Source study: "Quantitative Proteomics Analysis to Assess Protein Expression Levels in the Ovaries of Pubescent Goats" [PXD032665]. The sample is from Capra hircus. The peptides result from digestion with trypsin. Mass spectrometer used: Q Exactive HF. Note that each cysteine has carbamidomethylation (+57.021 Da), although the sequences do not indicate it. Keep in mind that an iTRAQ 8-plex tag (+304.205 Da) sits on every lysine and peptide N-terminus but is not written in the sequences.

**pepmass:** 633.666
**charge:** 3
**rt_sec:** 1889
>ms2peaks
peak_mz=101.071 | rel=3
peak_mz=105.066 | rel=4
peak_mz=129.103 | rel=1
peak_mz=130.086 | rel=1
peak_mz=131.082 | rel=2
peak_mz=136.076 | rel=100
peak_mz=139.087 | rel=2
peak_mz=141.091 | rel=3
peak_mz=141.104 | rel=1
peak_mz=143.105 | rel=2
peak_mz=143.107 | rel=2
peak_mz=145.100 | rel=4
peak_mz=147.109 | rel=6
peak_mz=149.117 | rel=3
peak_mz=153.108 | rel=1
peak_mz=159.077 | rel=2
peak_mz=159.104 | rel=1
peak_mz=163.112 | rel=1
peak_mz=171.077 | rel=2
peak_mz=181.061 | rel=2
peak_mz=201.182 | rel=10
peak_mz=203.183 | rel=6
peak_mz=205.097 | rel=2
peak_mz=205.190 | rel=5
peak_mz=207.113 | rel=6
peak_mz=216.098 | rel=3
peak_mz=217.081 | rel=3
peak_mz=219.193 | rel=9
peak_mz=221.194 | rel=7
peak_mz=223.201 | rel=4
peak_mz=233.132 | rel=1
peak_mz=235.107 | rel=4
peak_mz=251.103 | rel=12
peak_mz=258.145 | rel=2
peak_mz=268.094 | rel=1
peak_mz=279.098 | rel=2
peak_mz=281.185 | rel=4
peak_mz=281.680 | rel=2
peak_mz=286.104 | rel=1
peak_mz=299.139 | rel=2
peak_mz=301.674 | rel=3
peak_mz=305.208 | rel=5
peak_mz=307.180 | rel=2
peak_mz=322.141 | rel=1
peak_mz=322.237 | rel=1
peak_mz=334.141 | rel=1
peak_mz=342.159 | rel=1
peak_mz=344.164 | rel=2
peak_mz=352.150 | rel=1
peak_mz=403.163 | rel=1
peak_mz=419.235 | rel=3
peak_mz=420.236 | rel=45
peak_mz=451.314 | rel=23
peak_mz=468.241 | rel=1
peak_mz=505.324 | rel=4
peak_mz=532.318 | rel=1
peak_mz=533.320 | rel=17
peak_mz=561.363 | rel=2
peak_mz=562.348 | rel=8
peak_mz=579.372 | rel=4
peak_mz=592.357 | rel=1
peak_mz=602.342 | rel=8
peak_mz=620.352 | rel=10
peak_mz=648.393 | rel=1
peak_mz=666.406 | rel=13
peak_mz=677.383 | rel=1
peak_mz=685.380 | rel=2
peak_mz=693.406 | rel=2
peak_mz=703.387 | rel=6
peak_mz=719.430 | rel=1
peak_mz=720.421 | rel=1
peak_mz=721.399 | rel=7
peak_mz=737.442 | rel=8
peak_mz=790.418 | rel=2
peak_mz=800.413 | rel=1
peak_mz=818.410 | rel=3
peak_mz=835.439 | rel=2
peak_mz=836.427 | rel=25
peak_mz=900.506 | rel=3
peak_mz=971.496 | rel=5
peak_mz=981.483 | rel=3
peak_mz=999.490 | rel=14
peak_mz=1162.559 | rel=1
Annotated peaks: 451.314 y1 +K; 579.372 y2 +Q; 666.406 y3 +S; 737.442 y4 +A; 900.506 y5 +Y; 420.236 b1 +D; 533.320 b2 +I; 620.352 b3 +S; 721.399 b4 +T; 836.427 b5 +N[+0.9840]; 999.490 b6 +Y; 1162.559 b7 +Y; 561.363 y2-H2O; 562.348 y2-NH3; 281.680 y2-NH3 2+; 648.393 y3-H2O; 719.430 y4-H2O; 720.421 y4-NH3; 602.342 b3-H2O; 703.387 b4-H2O; 818.410 b5-H2O; 981.483 b6-H2O; 505.324 a2; 592.357 a3; 693.406 a4; 971.496 a6; 131.082 int AS-CO; 159.077 int AS; 207.113 int YA-CO; 216.098 int SQ; 217.081 int TN[+0.9840]; 235.107 int YA; 251.103 int N[+0.9840]Y-CO; 279.098 int N[+0.9840]Y; 322.141 int YAS; 101.071 imm Q; 136.076 imm Y
Proposed peptides:
- DISTN[+0.9840]YYASQK: 0.99
Chemical formula: C70[13C]14H131N19[15N]2O28
Theoretical neutral mass: 1897.9883 Da
Explained intensity: 75%
Source protein: Endoplasmin (HSP90B1, A0A452E1J7)
Protein positions: 672-682
Species: Capra hircus
Order not fixed by the main ion series: none